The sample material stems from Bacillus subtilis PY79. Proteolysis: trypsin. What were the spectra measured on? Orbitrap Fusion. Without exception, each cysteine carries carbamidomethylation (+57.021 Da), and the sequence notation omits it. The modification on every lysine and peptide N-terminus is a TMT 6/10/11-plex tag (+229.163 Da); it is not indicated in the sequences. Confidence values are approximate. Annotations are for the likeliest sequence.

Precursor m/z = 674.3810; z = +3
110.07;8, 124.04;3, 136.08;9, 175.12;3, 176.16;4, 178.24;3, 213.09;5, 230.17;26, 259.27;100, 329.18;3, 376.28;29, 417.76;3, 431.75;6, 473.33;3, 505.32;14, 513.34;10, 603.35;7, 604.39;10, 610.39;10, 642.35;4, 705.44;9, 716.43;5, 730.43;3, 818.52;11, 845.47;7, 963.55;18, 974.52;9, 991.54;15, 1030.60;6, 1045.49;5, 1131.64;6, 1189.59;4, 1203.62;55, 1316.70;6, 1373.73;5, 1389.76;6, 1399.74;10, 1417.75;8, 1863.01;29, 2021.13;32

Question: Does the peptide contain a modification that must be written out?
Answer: Negative.

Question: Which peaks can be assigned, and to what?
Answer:
- y1+, 376.28
- y2+, 505.32
- y3+, 604.39
- y4+, 705.44
- y5+, 818.52
- y7+, 1030.60
- b5++, 431.75
- b6+, 991.54
- b8+, 1203.62
- b9+, 1316.70
- b10+, 1417.75
- b3-NH3+, 603.35
- b4-NH3+, 716.43
- b5-NH3+, 845.47
- b6-NH3+, 974.52
- b10-H2O+, 1399.74
- a6+, 963.55
- a10+, 1389.76
- precursor+, 2021.13
- internal PD, 213.09
- imm(Y), 136.08
- whole tag, 230.17

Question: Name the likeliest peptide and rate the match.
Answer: AYRLEEPDLTVEK
Reliability: very strong
Next best: none found